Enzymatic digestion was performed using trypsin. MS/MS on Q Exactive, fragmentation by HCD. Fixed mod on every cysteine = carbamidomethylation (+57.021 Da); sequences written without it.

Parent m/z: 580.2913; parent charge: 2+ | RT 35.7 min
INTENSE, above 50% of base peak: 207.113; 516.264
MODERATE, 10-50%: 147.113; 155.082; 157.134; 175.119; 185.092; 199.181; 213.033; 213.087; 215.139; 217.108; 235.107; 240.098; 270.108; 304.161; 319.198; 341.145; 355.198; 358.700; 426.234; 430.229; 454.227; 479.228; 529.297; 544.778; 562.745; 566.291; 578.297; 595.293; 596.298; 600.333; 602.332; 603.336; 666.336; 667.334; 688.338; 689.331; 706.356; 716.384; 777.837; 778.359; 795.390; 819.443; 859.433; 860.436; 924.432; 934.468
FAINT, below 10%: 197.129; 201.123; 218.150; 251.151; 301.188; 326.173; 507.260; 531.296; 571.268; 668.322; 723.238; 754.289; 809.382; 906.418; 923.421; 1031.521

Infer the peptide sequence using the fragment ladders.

Precursor m/z = 580.2913, charge = 2+, neutral mass = 1158.568 Da.

y ladder, starting at 19.018 for water plus a proton, read from the C-terminus:
y1 147.113: +128.095 = K
y2 218.150: +71.037 = A
y3 319.198: +101.048 = T
y4 479.228: +160.030 = C(+57.02)
y5 578.297: +99.069 = V
y6 706.356: +128.059 = Q
y7 819.443: +113.087 = L/I
y8 934.468: +115.025 = D
y9 1031.521: +97.053 = P
MH+ - last y ion: 128.05 = a mass that would fit Q, or A + G

b ladder, starting at 1.007 for a proton, read from the N-terminus:
b? 341.145: +340.138 = an unresolved gap
b? 454.227: +113.082 = L/I

So far the sequence reads {128.05}PDLQVCTAK, with masses in place of the unread parts. Mass does not tell L from I, so L stands for either.

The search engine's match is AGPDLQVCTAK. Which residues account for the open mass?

128.05: AG, 128.059 by calculation
Whole peptide: calculated 1158.570 Da, measured 1158.568.

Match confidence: confident
Annotated peaks: y1 at 147.113, int(GP) at 155.082, int(PD-CO) at 185.092, y2-NH3 at 201.123, int(PD) at 213.087, y2 at 218.150, int(GPD) at 270.108, y3-H2O at 301.188, y3 at 319.198, int(PDL) at 326.173, b4 at 341.145, a5 at 426.234, b5 at 454.227, y4 at 479.228, y9-H2O++ at 507.260, y9++ at 516.264, y10++ at 544.778, y5 at 578.297, y6-NH3 at 689.331, y6 at 706.356, y7 at 819.443, b9-H2O at 924.432, y8 at 934.468, y9 at 1031.521